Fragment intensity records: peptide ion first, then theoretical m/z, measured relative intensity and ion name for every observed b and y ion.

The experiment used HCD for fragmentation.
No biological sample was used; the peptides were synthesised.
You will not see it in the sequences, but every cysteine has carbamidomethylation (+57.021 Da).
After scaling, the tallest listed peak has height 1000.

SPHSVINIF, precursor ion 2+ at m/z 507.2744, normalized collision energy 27
* 735.378:1000 "b7+"
* 166.086:860 "y1+"
* 848.462:520 "b8+"
* 279.170:290 "y2+"
* 621.336:170 "b6+"
* 368.193:110 "b7++"
* 508.251:110 "b5+"
* 424.735:60 "b8++"
* 322.151:30 "b3+"
* 409.183:30 "b4+"
* 311.171:20 "b6++"
* 393.213:20 "y3+"
* 506.297:10 "y4+"

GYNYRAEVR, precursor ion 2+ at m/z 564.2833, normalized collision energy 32
* 274.187:1000 "y2+"
* 854.379:820 "b7+"
* 175.119:320 "y1+"
* 474.267:150 "y4+"
* 953.448:140 "b8+"
* 221.092:110 "b2+"
* 335.135:80 "b3+"
* 654.299:60 "b5+"
* 397.219:40 "y6++"
* 725.337:40 "b6+"
* 403.230:30 "y3+"
* 454.241:30 "y7++"
* 315.688:10 "y5++"
* 535.773:10 "y8++"

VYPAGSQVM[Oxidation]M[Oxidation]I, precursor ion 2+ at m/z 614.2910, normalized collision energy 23
* 965.443:1000 "y9+"
* 263.139:600 "b2+"
* 279.137:570 "y2+"
* 426.173:440 "y3+"
* 949.445:270 "b9+"
* 802.409:180 "b8+"
* 525.241:140 "y4+"
* 797.353:140 "y7+"
* 653.300:130 "y5+"
* 1096.480:100 "b10+"
* 132.102:70 "y1+"
* 431.229:70 "b4+"
* 575.282:70 "b6+"
* 740.332:70 "y6+"
* 868.390:70 "y8+"

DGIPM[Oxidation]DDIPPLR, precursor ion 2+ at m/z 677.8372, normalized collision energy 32
* 535.271:1000 "y9++"
* 482.309:390 "y4+"
* 1069.535:160 "y9+"
* 825.446:130 "y7+"
* 595.393:120 "y5+"
* 972.482:50 "y8+"
* 175.119:40 "y1+"
* 710.420:40 "y6+"
* 385.256:30 "y3+"
* 286.140:20 "b3+"
* 486.745:20 "y8++"
* 173.056:10 "b2+"